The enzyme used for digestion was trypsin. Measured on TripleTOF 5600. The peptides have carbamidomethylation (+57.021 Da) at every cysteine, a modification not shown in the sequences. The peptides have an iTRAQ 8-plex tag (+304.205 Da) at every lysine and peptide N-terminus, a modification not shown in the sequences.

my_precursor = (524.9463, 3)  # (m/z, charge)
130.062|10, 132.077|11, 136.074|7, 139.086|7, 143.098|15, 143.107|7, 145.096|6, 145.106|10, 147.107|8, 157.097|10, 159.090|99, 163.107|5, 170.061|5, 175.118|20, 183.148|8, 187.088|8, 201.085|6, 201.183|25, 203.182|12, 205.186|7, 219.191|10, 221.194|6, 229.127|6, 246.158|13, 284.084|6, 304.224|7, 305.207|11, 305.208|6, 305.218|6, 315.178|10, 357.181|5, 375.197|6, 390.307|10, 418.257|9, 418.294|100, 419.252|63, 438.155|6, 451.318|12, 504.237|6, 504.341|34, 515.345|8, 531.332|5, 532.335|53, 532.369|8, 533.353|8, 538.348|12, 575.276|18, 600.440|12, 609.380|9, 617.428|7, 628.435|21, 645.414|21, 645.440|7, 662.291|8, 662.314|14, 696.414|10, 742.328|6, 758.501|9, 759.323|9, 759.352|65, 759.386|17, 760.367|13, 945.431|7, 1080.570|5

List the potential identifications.
LPLWPSAEEAR
Confidence in the match: 0.99
Other candidates: none in contention

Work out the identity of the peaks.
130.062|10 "?", 132.077|11 "?", 136.074|7 "?", 139.086|7 "?", 143.098|15 "?", 143.107|7 "?", 145.096|6 "?", 145.106|10 "?", 147.107|8 "?", 157.097|10 "?", 159.090|99 "imm. W", 163.107|5 "?", 170.061|5 "?", 175.118|20 "y1", 183.148|8 "?", 187.088|8 "?", 201.085|6 "internal AE", 201.183|25 "?", 203.182|12 "?", 205.186|7 "?", 219.191|10 "?", 221.194|6 "?", 229.127|6 "y2-NH3", 246.158|13 "y2", 284.084|6 "?", 304.224|7 "?", 305.207|11 "?", 305.208|6 "cleaved tag", 305.218|6 "?", 315.178|10 "?", 357.181|5 "y3-H2O", 375.197|6 "y3", 390.307|10 "a1", 418.257|9 "?", 418.294|100 "b1", 419.252|63 "?", 438.155|6 "?", 451.318|12 "?", 504.237|6 "y4", 504.341|34 "?", 515.345|8 "b2", 531.332|5 "?", 532.335|53 "?", 532.369|8 "?", 533.353|8 "?", 538.348|12 "?", 575.276|18 "y5", 600.440|12 "a3", 609.380|9 "?", 617.428|7 "?", 628.435|21 "b3", 645.414|21 "?", 645.440|7 "?", 662.291|8 "?", 662.314|14 "y6", 696.414|10 "?", 742.328|6 "y7-NH3", 758.501|9 "?", 759.323|9 "?", 759.352|65 "y7", 759.386|17 "?", 760.367|13 "?", 945.431|7 "y8", 1080.570|5 "?"

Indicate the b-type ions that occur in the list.
b1, b2 and b3.

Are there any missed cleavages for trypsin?
Zero missed sites.

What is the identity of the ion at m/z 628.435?
That peak, m/z 628.435, is b3: the first 3 residues (LPL), charge 1+.

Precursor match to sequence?
The error is -28.2 ppm, given a calculated m/z of 524.9611.